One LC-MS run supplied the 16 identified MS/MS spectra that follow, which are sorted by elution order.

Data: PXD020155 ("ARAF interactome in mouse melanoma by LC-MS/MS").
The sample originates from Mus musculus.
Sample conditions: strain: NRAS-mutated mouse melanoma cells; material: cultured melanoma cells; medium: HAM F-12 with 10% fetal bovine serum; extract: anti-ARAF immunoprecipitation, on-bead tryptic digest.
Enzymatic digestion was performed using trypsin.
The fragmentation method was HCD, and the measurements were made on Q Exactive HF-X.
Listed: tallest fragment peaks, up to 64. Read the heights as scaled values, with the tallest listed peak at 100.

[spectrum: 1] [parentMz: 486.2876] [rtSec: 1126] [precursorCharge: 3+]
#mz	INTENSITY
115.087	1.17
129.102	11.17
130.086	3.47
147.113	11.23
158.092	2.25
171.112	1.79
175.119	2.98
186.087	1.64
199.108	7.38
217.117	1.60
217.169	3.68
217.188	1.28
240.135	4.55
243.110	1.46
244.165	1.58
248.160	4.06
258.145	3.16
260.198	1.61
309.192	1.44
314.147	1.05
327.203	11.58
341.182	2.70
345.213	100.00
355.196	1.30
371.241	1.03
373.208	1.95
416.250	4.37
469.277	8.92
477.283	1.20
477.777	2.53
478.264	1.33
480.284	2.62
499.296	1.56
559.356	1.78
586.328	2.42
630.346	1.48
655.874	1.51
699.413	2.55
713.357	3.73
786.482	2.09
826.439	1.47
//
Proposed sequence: RTIQSLKEKPEK - secure, 99%
Peaks accounted for: y1-H2O = 129.102; y1-NH3 = 130.086; y1 = 147.113; y2-H2O = 258.145; y3-H2O = 355.196; b3 = 371.241; y3 = 373.208; precursor-H2O^3+ = 480.284; b4 = 499.296; b5 = 586.328; y5 = 630.346; b11^2+ = 655.874; b6 = 699.413
Likely also present: NAGAVIGKGGK, 2+, precursor 486.29. Ions: b2 = 186.087; b3 = 243.110; b4 = 314.147; y6 = 559.356; y9 = 786.482

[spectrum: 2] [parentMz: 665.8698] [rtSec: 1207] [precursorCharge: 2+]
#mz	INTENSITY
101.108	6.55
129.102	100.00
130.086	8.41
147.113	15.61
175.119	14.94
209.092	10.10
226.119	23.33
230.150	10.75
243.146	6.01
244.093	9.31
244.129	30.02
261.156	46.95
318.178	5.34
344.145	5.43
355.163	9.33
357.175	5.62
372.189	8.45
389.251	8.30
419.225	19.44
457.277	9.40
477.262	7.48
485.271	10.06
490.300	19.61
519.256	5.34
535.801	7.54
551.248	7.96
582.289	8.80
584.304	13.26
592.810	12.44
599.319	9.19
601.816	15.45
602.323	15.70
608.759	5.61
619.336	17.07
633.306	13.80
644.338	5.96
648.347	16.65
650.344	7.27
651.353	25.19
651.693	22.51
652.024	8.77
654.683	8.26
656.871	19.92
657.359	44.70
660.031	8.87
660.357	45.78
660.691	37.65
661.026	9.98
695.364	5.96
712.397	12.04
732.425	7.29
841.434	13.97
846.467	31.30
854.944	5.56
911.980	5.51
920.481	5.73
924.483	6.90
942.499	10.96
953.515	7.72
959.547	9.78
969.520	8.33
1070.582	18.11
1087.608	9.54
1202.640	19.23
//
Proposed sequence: KDQINIETKNK - secure, 99%
Peaks accounted for: a1 = 101.108; y1-H2O = 129.102; y1-NH3 = 130.086; y1 = 147.113; b2-H2O = 226.119; int(TK) = 230.150; y2-H2O = 243.146; int(DQ) = 244.093; b2 = 244.129; y2 = 261.156; b3-NH3 = 355.163; int(DQI) = 357.175; b3 = 372.189; y3 = 389.251; a4 = 457.277; b4 = 485.271; y4 = 490.300; b9^2+ = 535.801; b5-NH3 = 582.289; b10-NH3^2+ = 584.304; b10^2+ = 592.810; b5 = 599.319; y10^2+ = 601.816; y5-NH3 = 602.323; y5 = 619.336; precursor-H2O^2+ = 656.871; precursor-NH3^2+ = 657.359; b6-NH3 = 695.364; b6 = 712.397; y6 = 732.425; b7 = 841.434; y7 = 846.467; b8-H2O = 924.483; b8 = 942.499; y8 = 959.547; b9 = 1070.582; y9 = 1087.608; y10 = 1202.640

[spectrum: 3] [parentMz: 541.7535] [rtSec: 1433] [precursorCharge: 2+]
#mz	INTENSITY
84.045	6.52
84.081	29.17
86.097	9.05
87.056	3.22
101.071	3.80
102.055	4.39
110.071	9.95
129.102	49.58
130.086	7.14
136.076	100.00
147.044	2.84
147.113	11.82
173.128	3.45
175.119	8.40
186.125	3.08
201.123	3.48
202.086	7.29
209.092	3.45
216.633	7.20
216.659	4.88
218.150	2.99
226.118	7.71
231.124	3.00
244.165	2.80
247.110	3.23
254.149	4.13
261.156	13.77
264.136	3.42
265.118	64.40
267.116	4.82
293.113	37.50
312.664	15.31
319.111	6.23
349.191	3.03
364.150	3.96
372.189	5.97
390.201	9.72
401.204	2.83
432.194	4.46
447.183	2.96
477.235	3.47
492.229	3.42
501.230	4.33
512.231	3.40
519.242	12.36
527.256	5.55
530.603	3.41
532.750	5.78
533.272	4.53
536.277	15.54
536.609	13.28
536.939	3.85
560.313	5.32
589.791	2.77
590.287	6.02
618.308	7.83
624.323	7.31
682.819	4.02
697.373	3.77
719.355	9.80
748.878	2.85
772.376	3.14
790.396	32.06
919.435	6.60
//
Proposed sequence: YEATVEENK - secure, 99%
Peaks accounted for: E-H2O immonium = 84.045; K-NH3 immonium = 84.081; N immonium = 87.056; E immonium = 102.055; y1-H2O = 129.102; y1-NH3 = 130.086; Y immonium = 136.076; y1 = 147.113; int(TV-CO) = 173.128; int(TV) = 201.123; y2 = 261.156; a2 = 265.118; b2 = 293.113; b3 = 364.150; y3-H2O = 372.189; y3 = 390.201; int(EATV) = 401.204; b4-H2O = 447.183; y4-H2O = 501.230; y4 = 519.242; precursor-H2O^2+ = 532.750; y5 = 618.308; y6 = 719.355; y7-H2O = 772.376; y7 = 790.396; y8 = 919.435

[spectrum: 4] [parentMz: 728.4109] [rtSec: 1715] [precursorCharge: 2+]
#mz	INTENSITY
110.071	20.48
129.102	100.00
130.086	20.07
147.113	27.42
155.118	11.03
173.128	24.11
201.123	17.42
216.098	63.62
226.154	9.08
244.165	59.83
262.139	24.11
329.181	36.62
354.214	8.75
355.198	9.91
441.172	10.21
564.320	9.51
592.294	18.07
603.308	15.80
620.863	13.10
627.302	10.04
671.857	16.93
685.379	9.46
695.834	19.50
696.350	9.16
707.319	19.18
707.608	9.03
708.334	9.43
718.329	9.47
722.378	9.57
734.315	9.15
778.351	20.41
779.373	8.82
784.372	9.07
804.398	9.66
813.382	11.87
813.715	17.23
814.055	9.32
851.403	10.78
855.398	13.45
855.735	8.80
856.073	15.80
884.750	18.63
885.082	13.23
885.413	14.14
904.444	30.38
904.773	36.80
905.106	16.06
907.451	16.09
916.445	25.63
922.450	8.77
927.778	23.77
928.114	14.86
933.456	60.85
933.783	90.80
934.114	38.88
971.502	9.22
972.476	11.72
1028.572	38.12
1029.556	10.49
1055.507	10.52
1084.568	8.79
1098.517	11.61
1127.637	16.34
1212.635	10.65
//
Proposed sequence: SQLVSQKEAIQPK - secure, 99%
Peaks accounted for: y1-H2O = 129.102; y1-NH3 = 130.086; y1 = 147.113; b2 = 216.098; y2-H2O = 226.154; y2 = 244.165; b3 = 329.181; y3-H2O = 354.214; y3-NH3 = 355.198; y10^2+ = 564.320; y11^2+ = 620.863; y6 = 685.379; b9 = 971.502; y9 = 1028.572; y10 = 1127.637; b11 = 1212.635

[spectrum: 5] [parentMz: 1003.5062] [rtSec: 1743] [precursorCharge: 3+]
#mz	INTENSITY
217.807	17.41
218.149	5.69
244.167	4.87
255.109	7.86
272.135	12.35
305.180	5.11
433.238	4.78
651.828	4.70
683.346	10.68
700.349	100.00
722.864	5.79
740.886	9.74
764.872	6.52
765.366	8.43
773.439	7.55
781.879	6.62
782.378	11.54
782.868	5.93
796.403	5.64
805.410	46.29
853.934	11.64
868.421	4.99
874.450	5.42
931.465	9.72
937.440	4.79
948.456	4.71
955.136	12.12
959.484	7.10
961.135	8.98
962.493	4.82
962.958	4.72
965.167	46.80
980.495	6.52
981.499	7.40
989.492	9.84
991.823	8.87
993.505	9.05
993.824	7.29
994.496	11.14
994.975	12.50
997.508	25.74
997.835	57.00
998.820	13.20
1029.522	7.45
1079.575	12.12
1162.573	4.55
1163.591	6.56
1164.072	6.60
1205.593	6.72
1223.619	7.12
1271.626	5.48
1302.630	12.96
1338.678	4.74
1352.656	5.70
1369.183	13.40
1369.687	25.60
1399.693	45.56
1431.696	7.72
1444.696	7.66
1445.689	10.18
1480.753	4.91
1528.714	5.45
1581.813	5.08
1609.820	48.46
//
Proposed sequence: DRPVSQPSLVGSKEEPPPSRSGSGSGGASAK - probable, 90%
Peaks accounted for: y2 = 218.149; b2-NH3 = 255.109; b2 = 272.135; y3 = 305.180; y5 = 433.238; y15^2+ = 651.828; b6 = 683.346; y16^2+ = 700.349; b14^2+ = 740.886; y17^2+ = 764.872; b15-H2O^2+ = 796.403; b15^2+ = 805.410; b16^2+ = 853.934; b9-H2O = 962.493; b9 = 980.495; b9 iso1 = 981.499; b19^2+ = 994.496; precursor-H2O^3+ = 997.508; precursor-NH3^3+ = 997.835; b10 = 1079.575; y25^2+ = 1163.591; y14 = 1205.593; b12 = 1223.619; y15 = 1302.630; b28^2+ = 1352.656; y29^2+ = 1369.183; y29^2+ iso1 = 1369.687; y16 = 1399.693; b30^2+ = 1431.696; b14 = 1480.753; y17 = 1528.714; a15 = 1581.813; b15 = 1609.820

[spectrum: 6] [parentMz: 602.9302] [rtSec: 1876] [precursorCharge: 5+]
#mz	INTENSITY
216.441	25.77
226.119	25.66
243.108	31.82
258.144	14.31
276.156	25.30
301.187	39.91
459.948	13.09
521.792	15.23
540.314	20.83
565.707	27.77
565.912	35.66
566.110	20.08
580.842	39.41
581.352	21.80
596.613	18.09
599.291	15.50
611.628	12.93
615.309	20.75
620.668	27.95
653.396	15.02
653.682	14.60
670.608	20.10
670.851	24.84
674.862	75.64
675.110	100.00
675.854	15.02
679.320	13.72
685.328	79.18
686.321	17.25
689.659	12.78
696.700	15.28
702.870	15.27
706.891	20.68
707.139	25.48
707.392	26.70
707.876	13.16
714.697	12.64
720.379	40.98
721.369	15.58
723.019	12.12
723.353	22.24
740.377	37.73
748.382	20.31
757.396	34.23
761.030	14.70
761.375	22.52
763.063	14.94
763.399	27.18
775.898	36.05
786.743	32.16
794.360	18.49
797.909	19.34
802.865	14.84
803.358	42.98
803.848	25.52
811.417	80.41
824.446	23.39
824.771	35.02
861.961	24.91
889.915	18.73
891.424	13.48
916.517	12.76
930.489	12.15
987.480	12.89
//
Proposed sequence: SVKPQLAQAEVHKVPRPENEQLRNDK - probable, 90%
Peaks accounted for: b5 = 540.314; y24^5+ = 565.707; y24^5+ iso1 = 565.912; y24^5+ iso2 = 566.110; y15^3+ = 620.668; b6 = 653.396; y16^3+ = 653.682; y17^3+ = 696.700; y18^3+ = 720.379; y12^2+ = 748.382; y19^3+ = 763.063; y19^3+ iso1 = 763.399; y20^3+ = 786.743; y13^2+ = 797.909; y21^3+ = 824.446; y14^2+ = 861.961; y15^2+ = 930.489

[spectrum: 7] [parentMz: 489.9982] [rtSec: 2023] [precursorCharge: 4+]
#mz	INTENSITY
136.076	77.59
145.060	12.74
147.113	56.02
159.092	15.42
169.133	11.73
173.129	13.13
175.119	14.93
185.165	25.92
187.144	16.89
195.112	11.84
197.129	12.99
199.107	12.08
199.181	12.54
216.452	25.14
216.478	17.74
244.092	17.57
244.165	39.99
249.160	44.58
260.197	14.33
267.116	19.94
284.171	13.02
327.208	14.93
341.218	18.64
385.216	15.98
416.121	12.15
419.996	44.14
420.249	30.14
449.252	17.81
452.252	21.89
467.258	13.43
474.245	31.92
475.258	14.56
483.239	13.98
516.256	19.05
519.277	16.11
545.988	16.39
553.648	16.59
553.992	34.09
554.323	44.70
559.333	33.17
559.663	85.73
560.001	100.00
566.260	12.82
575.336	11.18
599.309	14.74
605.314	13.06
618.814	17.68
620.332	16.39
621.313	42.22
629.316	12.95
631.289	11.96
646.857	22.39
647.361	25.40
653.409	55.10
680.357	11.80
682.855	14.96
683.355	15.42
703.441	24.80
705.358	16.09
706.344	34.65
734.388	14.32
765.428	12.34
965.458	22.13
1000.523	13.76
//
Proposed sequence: GSLRQQANHPYWADSVK - probable, 90%
Peaks accounted for: Y immonium = 136.076; b2 = 145.060; y1 = 147.113; W immonium = 159.092; y8^2+ = 483.239; y5 = 519.277; y6 = 705.358

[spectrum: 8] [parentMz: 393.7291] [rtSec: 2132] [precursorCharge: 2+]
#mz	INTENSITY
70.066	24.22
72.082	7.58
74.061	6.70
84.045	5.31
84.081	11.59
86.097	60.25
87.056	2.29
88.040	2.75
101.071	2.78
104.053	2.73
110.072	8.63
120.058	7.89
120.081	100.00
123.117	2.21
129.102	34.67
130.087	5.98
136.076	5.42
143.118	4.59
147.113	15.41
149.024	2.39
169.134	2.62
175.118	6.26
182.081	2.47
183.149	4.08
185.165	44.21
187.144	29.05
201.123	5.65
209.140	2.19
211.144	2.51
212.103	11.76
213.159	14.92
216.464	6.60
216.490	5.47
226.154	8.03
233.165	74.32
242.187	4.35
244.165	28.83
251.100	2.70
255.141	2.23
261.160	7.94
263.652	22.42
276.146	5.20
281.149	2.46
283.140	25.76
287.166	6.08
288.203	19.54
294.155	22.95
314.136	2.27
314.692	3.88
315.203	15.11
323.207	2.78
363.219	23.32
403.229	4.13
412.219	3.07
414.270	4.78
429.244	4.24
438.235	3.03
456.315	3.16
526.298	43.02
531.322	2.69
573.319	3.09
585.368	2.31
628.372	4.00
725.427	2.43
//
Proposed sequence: FLPNAPK - secure, 98%
Peaks accounted for: P immonium = 70.066; K-NH3 immonium = 84.081; L/I immonium = 86.097; N immonium = 87.056; F immonium = 120.081; y1-H2O = 129.102; y1-NH3 = 130.087; y1 = 147.113; int(LP-CO) = 183.149; int(LP) = 211.144; int(PN) = 212.103; y2-H2O = 226.154; a2 = 233.165; y2 = 244.165; y5-NH3^2+ = 255.141; b2 = 261.160; y5^2+ = 263.652; int(PNA) = 283.140; y3 = 315.203; y4-NH3 = 412.219; y4 = 429.244; y5 = 526.298
Likely also present: TLKLPPKDLR, 3+, precursor 394.25. Ions: y1 = 175.118; y2 = 288.203; y3 = 403.229; b4 = 456.315; y4 = 531.322; y5 = 628.372; y6 = 725.427

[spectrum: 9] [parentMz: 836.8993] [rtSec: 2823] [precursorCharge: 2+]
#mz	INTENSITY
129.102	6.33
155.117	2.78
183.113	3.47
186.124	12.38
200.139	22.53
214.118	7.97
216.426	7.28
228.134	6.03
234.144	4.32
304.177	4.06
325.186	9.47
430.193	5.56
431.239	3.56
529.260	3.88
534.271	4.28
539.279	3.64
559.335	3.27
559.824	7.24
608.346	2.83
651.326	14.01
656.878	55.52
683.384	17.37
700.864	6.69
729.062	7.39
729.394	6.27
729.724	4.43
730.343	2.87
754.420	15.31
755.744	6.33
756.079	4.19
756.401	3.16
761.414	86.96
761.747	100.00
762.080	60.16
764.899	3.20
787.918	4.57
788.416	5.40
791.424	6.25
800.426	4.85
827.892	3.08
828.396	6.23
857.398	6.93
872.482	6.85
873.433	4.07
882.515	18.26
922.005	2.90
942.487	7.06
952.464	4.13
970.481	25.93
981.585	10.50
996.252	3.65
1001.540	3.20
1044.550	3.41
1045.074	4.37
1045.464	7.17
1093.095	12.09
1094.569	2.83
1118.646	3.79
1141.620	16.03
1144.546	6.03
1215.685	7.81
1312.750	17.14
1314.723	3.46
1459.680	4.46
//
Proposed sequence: NVTDVVNTCHDAGISK - probable, 90%
Peaks accounted for: y1-H2O = 129.102; a2 = 186.124; b2 = 214.118; y2 = 234.144; b4 = 430.193; b5 = 529.260; y14^2+ = 730.343; precursor-H2O^2+ = 827.892; y10 = 1045.464; y11 = 1144.546; y14 = 1459.680
Likely also present: NLPPSGTVSSSGIPPHVKAPVSQPR, 3+, precursor 837.12. Ions: b2 = 228.134; b3 = 325.186; y6 = 683.384; y7 = 754.420; y8 = 882.515; y9 = 981.585; y10 = 1118.646; y11 = 1215.685; y12 = 1312.750

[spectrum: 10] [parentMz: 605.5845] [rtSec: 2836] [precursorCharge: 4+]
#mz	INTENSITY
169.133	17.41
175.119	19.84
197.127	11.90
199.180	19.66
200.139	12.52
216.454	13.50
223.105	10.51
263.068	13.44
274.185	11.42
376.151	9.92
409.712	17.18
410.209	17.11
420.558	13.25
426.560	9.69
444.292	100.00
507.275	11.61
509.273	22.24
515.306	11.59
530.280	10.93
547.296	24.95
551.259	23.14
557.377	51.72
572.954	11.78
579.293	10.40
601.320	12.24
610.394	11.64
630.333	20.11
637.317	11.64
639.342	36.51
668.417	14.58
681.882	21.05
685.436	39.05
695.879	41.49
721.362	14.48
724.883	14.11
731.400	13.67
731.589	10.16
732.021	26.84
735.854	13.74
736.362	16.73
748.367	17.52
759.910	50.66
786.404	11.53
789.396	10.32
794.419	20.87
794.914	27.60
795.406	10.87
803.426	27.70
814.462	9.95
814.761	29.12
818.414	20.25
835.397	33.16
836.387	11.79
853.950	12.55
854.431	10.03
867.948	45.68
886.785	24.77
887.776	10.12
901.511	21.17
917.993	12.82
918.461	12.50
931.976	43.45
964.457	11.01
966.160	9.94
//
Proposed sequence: DSAGLRIRSHPSLQSEQIGIVR - probable, 90%
Peaks accounted for: y1 = 175.119; y2 = 274.185; b12^3+ = 426.560; y4 = 444.292; b10^2+ = 547.296; y5 = 557.377; b12-H2O^2+ = 630.333; b12^2+ = 639.342; y6 = 685.436; b13^2+ = 695.879; b14^2+ = 759.910; b15-H2O^2+ = 794.419; b15-NH3^2+ = 794.914; b15^2+ = 803.426; b16^2+ = 867.948; y8 = 901.511; b17^2+ = 931.976

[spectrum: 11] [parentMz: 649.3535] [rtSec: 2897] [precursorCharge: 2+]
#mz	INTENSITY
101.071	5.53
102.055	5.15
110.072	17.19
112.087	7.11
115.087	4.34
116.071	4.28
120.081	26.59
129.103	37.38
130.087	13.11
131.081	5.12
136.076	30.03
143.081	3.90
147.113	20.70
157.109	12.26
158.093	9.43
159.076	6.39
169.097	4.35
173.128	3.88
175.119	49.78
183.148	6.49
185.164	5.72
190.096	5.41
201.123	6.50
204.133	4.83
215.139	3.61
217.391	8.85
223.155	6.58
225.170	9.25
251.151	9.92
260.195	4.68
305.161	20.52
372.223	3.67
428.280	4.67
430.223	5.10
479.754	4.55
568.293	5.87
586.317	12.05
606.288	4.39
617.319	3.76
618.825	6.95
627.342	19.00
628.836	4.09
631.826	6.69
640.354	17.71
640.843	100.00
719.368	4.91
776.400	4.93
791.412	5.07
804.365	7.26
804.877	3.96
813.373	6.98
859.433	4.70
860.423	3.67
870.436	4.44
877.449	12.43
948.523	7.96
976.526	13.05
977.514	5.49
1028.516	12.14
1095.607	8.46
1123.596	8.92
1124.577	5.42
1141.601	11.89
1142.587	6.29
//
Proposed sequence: RIGTGSFGTVFR - secure, 99%
Peaks accounted for: R-NH3 immonium = 112.087; F immonium = 120.081; int(GT-CO) = 131.081; y1-H2O = 157.109; y1-NH3 = 158.093; int(GT) = 159.076; int(TV-CO) = 173.128; y1 = 175.119; int(TV) = 201.123; y2-NH3 = 305.161; b9-H2O^2+ = 430.223; b10-H2O^2+ = 479.754; precursor-H2O^2+ = 640.354; precursor-NH3^2+ = 640.843; b8 = 776.400; b9-H2O = 859.433; b9-NH3 = 860.423; y8 = 870.436; b9 = 877.449; a10 = 948.523; b10 = 976.526; y10 = 1028.516; b11 = 1123.596; y11-NH3 = 1124.577; y11 = 1141.601

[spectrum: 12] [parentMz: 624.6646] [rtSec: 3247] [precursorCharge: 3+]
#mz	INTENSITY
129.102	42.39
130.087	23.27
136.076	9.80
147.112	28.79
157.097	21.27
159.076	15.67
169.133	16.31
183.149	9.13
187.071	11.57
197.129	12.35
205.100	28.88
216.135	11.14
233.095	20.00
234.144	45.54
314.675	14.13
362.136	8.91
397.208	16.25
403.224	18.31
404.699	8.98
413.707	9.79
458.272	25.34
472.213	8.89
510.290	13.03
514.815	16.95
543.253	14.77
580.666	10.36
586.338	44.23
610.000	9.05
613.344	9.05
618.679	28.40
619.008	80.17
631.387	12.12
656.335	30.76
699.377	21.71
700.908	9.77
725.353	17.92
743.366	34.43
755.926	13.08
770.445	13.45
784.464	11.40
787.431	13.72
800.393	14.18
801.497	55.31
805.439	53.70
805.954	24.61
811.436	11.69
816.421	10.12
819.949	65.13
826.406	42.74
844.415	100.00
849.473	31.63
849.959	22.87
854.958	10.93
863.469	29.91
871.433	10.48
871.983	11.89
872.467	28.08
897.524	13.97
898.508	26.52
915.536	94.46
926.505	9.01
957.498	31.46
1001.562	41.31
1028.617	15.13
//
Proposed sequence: TMEPVAELPVPSATSSKK - probable, 90%
Peaks accounted for: y1-H2O = 129.102; y1-NH3 = 130.087; y1 = 147.112; a2 = 205.100; y4-H2O^2+ = 216.135; b2 = 233.095; b3 = 362.136; y8^2+ = 403.224; y12-H2O^2+ = 613.344; y15^2+ = 755.926; y8-H2O = 787.431; y8 = 805.439; y16-H2O^2+ = 811.436; y10 = 1001.562
Likely also present: DAERAISTLNGLRLQSK, 3+, precursor 624.68. Ions: b2 = 187.071; y2 = 234.144; b4 = 472.213; b5 = 543.253; y5 = 631.387; b6 = 656.335; b7 = 743.366; y7 = 801.497; b8 = 844.415; y8 = 915.536; b9 = 957.498; y9 = 1028.617

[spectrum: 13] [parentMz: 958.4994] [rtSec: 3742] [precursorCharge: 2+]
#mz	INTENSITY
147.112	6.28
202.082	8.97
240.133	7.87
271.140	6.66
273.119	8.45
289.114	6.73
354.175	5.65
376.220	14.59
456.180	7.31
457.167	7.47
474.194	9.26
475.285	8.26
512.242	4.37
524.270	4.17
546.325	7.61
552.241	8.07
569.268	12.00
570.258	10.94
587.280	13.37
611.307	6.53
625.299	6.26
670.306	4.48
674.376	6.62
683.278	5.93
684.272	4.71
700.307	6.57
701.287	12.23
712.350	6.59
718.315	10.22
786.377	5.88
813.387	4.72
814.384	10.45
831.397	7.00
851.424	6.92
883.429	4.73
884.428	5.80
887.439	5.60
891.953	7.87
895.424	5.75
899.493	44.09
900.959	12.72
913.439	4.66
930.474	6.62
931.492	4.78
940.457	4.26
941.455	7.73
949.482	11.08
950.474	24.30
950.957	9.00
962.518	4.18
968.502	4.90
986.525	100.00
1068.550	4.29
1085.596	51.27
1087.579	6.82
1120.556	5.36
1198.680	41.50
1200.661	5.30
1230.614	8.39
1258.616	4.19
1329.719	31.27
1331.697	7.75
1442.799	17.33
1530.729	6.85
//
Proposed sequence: SNSGQLMLVSPQQAVTGAK - secure, 99%
Peaks accounted for: y1 = 147.112; b2 = 202.082; int(SGQ) = 273.119; b3 = 289.114; int(PQQ) = 354.175; y4 = 376.220; b5-H2O = 456.180; b5-NH3 = 457.167; b5 = 474.194; y5 = 475.285; y6 = 546.325; b6-H2O = 569.268; b6-NH3 = 570.258; b6 = 587.280; y7 = 674.376; b7-H2O = 700.307; b7-NH3 = 701.287; b7 = 718.315; b8-H2O = 813.387; b8-NH3 = 814.384; b8 = 831.397; y9 = 899.493; b9-NH3 = 913.439; b9 = 930.474; precursor-H2O^2+ = 949.482; y10-H2O = 968.502; y10 = 986.525; y11 = 1085.596; y12 = 1198.680; y13 = 1329.719; y14 = 1442.799

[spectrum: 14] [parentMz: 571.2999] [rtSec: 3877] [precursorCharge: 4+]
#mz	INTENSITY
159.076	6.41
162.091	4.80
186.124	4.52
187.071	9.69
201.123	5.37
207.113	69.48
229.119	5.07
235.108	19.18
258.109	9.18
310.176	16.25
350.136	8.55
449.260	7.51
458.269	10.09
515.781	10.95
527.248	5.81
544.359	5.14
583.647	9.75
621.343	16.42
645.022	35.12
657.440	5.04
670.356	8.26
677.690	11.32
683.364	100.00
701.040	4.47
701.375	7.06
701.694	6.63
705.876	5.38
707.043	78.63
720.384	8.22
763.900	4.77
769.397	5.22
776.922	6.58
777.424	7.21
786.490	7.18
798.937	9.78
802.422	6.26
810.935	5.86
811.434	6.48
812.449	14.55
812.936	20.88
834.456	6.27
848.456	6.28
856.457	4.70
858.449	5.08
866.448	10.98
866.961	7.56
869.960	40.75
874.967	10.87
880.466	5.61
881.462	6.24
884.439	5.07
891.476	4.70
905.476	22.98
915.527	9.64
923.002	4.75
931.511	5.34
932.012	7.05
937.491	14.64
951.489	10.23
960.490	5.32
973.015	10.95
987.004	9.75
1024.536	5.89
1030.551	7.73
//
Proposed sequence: YADALQEIIRERDVSVNYK - probable, 90%
Peaks accounted for: int(AD-CO) = 159.076; int(AD) = 187.071; a2 = 207.113; b2 = 235.108; int(QE) = 258.109; y2 = 310.176; b3 = 350.136; y14^3+ = 583.647; y15^3+ = 621.343; y16^3+ = 645.022; y17^3+ = 683.364; y18^3+ = 707.043; y13-NH3^2+ = 802.422; y13^2+ = 810.935; y13^2+ iso1 = 811.434; y14-NH3^2+ = 866.448; y14^2+ = 874.967; y15-NH3^2+ = 923.002; y15^2+ = 931.511; y15^2+ iso1 = 932.012; b17^2+ = 987.004; y17^2+ = 1024.536

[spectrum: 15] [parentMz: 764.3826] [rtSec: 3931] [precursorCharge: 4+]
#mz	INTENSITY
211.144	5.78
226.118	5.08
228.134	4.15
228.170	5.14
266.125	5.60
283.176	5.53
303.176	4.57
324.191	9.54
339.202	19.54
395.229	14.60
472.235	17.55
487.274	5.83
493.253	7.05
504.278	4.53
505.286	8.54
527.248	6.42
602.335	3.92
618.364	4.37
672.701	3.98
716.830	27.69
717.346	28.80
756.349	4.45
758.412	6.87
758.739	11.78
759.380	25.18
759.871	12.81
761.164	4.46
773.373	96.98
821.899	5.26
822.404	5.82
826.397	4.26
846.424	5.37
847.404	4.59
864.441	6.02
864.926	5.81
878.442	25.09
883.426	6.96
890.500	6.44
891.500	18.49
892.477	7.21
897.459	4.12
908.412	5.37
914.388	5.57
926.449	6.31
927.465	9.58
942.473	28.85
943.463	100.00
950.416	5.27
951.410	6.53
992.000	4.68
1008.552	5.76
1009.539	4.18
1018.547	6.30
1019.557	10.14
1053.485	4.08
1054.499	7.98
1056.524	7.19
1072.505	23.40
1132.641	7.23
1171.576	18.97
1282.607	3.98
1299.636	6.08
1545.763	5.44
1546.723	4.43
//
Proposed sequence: HQNLPQEREGEGGLPLQVEPEWRNEL - probable, 90%
Peaks accounted for: int(LP) = 211.144; int(PQ) = 226.118; int(NL) = 228.134; b2 = 266.125; int(LPQ) = 339.202; y7^2+ = 472.235; b4 = 493.253; b13^2+ = 716.830; precursor-H2O^4+ = 759.871; b14^2+ = 773.373; b15^2+ = 821.899; y21^3+ = 822.404; b7 = 847.404; b16^2+ = 878.442; b17^2+ = 942.473; y7 = 943.463; b18^2+ = 992.000; y8-H2O = 1054.499; b19^2+ = 1056.524; y8 = 1072.505; y9 = 1171.576; y10-NH3 = 1282.607; y10 = 1299.636

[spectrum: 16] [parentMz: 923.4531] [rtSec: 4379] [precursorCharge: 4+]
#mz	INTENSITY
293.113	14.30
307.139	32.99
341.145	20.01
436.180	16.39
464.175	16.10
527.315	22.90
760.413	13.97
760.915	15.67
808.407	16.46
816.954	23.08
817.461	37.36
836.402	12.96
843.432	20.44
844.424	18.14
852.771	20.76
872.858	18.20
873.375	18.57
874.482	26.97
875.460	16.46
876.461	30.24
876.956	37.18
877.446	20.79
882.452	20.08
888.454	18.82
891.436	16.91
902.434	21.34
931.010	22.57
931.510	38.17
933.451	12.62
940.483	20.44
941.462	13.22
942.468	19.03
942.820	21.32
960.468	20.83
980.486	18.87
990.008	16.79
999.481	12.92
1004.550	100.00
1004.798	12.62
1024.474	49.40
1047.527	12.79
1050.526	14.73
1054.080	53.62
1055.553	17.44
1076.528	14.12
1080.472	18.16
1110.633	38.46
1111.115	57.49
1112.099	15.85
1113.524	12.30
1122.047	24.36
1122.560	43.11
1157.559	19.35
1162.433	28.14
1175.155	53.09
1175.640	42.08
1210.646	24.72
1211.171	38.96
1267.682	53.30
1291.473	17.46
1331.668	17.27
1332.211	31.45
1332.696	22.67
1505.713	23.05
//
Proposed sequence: GGGYESEDAYQNAELVFLDIHNIHVMRESLRK - probable, 90%
Peaks accounted for: a5 = 436.180; b5 = 464.175; y12^2+ = 760.413; y12^2+ iso1 = 760.915; y13^2+ = 816.954; y13^2+ iso1 = 817.461; y14^2+ = 874.482; y15^2+ = 931.010; y15^2+ iso1 = 931.510; y16^2+ = 1004.550; y26^3+ = 1047.527; y17^2+ = 1054.080; y27^3+ = 1076.528; y18^2+ = 1110.633; y19^2+ = 1175.155; y20^2+ = 1210.646; y21^2+ = 1267.682